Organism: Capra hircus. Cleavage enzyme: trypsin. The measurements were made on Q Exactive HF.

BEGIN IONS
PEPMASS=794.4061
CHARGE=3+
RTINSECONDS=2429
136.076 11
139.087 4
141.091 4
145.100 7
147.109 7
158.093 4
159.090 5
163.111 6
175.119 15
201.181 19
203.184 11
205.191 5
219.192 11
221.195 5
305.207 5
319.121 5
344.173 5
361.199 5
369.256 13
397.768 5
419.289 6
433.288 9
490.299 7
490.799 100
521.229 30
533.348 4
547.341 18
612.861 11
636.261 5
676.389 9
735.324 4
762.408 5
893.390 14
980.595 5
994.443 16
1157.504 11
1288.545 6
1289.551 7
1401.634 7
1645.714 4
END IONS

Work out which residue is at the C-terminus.
Arginine (R).

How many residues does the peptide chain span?
Number of residues: 15.

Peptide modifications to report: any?
Yes, namely an iTRAQ 8-plex tag on the N-terminus, an iTRAQ 8-plex tag on K1 and carbamidomethylation on C13.

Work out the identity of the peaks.
| m/z | ion |
|---|---|
| 175.119 | y1 |
| 361.199 | y2 |
| 521.229 | y3 |
| 636.261 | y4 |
| 735.324 | y5 |
| 893.390 | y7 |
| 994.443 | y8 |
| 1157.504 | y9 |
| 1288.545 | y10 |
| 1401.634 | y11 |
| 369.256 | b1(2+) |
| 397.768 | b2(2+) |
| 433.288 | b3(2+) |
| 980.595 | b4 |
| 490.799 | b4(2+) |
| 547.341 | b5(2+) |
| 612.861 | b6(2+) |
| 158.093 | y1-NH3 |
| 344.173 | y2-NH3 |
| 136.076 | imm(Y) |
| 159.090 | imm(W) |
| 1289.551 | y10 iso1 |

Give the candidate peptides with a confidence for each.
1. [+304.2054]-K[+304.2054]GADIMYTGTVDC[+57.0215]WR | 99%

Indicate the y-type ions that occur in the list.
y1, y2, y3, y4, y5, y7, y8, y9, y10 and y11.

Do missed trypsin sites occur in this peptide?
The peptide has 1, after K1.

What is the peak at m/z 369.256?
The ion observed at m/z 369.256 is b1(2+). It represents the first residue (K), charge 2+.

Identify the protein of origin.
ADP/ATP translocase (A0A8C2SDZ6), residues 243 to 257; number of other genes with the same peptide: 4.